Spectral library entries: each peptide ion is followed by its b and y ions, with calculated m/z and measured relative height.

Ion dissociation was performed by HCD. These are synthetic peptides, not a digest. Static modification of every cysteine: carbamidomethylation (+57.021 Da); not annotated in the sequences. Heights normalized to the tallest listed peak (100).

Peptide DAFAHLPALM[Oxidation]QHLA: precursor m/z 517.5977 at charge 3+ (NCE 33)
203.139 | 100 y2
615.292 | 25 y5
187.071 | 13 b2
728.376 | 9 y6
896.466 | 9 y8
655.320 | 7 b6
340.198 | 7 y3
718.379 | 6 y13^2+
542.236 | 5 b5
308.150 | 4 y5^2+
468.257 | 4 y4
823.410 | 4 b8
448.737 | 4 y8^2+
799.413 | 3 y7
682.861 | 3 y12^2+
364.692 | 2 y6^2+
573.808 | 2 y10^2+
334.140 | 2 b3
609.327 | 2 y11^2+
376.690 | 2 b7^2+
1009.550 | 1 y9
936.494 | 1 b9
328.164 | 1 b6^2+
752.373 | 1 b7
505.279 | 1 y9^2+
412.208 | 1 b8^2+
271.622 | 1 b5^2+

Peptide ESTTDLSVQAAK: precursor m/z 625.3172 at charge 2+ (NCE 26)
603.346 | 100 y6
831.457 | 83 y8
716.430 | 61 y7
932.505 | 60 y9
417.246 | 25 y4
516.314 | 24 y5
289.187 | 23 y3
1033.552 | 21 y10
217.082 | 13 b2
147.113 | 13 y1
218.150 | 13 y2
517.280 | 8 y10^2+
466.756 | 8 y9^2+
318.130 | 7 b3
534.204 | 5 b5
560.796 | 3 y11^2+
1120.584 | 3 y11
647.288 | 2 b6
419.177 | 2 b4
1103.521 | 2 b11
734.320 | 1 b7
1032.484 | 1 b10
833.389 | 1 b8
358.719 | 1 y7^2+

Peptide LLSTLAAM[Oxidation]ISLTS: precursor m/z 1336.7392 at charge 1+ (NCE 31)
817.449 | 100 b8
670.413 | 66 b7
930.533 | 43 b9
1017.565 | 28 b10
528.339 | 22 b5
415.255 | 19 b4
599.376 | 19 b6

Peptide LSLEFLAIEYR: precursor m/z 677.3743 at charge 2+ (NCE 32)
911.499 | 100 y7
651.346 | 83 y5
764.430 | 70 y6
1040.541 | 62 y8
338.182 | 32 y2
201.123 | 29 b2
580.309 | 28 y4
1153.625 | 27 y9
1240.657 | 21 y10
467.225 | 18 y3
175.119 | 10 y1
443.250 | 10 b4
590.318 | 6 b5
314.207 | 3 b3

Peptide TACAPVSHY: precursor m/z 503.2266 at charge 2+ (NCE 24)
417.184 | 100 y7^2+
833.361 | 96 y7
602.293 | 96 y5
182.081 | 72 y1
673.330 | 60 y6
173.092 | 49 b2
333.123 | 21 b3
404.160 | 18 b4
452.703 | 8 y8^2+
301.650 | 6 y5^2+

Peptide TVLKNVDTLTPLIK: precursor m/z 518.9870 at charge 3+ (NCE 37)
470.334 | 100 y4
201.123 | 54 b2
260.197 | 43 y2
571.381 | 40 y5
147.113 | 34 y1
187.144 | 18 y3^2+
1113.651 | 17 y10
785.513 | 17 y7
900.540 | 16 y8
684.465 | 12 y6
621.377 | 10 y11^2+
770.441 | 10 b7
556.345 | 10 b5
314.207 | 9 b3
373.281 | 8 y3
999.608 | 8 y9
235.670 | 7 y4^2+
871.488 | 5 b8
655.414 | 5 b6
677.919 | 4 y12^2+
436.248 | 3 b8^2+

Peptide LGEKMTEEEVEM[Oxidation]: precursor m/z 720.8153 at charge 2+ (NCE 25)
166.053 | 100 y1
295.096 | 83 y2
1146.535 | 46 b10
1047.466 | 30 b9
1275.577 | 27 b11
394.164 | 24 y3
524.237 | 18 b9^2+
918.424 | 12 b8
789.381 | 10 b7
660.339 | 9 b6
559.291 | 9 b5
573.771 | 8 b10^2+
638.292 | 8 b11^2+
523.207 | 7 y4
428.250 | 5 b4
300.155 | 5 b3
652.249 | 4 y5
171.113 | 3 b2
781.292 | 2 y6
459.715 | 2 b8^2+
882.340 | 2 y7
1141.475 | 1 y9
1327.539 | 1 y11
664.273 | 1 y11^2+
1013.380 | 1 y8
1270.518 | 1 y10
635.763 | 1 y10^2+